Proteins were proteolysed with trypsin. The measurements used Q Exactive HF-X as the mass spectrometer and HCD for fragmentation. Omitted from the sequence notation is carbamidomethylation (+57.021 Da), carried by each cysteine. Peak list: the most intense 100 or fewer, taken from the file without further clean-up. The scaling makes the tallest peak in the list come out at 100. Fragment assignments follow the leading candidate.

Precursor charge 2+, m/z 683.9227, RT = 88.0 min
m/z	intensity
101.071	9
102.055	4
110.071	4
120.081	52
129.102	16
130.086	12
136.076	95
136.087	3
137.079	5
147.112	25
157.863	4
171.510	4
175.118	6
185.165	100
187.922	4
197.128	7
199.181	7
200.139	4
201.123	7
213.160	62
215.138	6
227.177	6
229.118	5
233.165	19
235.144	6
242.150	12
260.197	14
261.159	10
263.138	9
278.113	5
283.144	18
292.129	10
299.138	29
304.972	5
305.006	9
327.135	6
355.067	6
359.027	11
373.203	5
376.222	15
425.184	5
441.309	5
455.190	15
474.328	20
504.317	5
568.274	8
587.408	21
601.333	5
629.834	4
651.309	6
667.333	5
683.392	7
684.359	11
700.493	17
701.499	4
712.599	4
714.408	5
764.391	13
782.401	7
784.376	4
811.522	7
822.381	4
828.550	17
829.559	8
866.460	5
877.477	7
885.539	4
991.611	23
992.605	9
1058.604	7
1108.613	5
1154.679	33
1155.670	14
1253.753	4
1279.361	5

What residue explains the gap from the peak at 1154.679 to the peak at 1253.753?
gap=99.074; residue=valine (V); residue mass=99.068

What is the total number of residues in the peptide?
The peptide is 11 residues long.

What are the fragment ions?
{"185.165": "a(2)", "136.076": "imm. Y", "213.160": "b(2)", "1154.679": "y(9)", "299.138": "int(YY-CO)", "147.112": "y(1)", "991.611": "y(8)", "587.408": "y(5)", "474.328": "y(4)", "700.493": "y(6)", "828.550": "y(7)", "129.102": "y(1)-H2O", "455.190": "int(YYQ)", "376.222": "b(3)", "260.197": "y(2)", "130.086": "y(1)-NH3", "242.150": "int(QI)", "292.129": "int(YQ)", "101.071": "imm. Q", "263.138": "int(VY)", "829.559": "y(7) isotope", "568.274": "int(YYQI)", "199.181": "int(II-CO)", "197.128": "int(IT-H2O)", "811.522": "y(7)-NH3", "227.177": "int(II)", "235.144": "int(VY-CO)", "215.138": "int(IT)", "327.135": "int(YY)", "667.333": "b(5)", "441.309": "int(IITI)", "137.079": "imm. Y isotope", "701.499": "y(6) isotope", "1253.753": "y(10)"}

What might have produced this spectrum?
IVYYQIITIIK (firm, 99%)

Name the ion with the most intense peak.
The peak at m/z 185.165 is assigned to a(2), which represents the first 2 residues (IV), charge 1+, minus CO.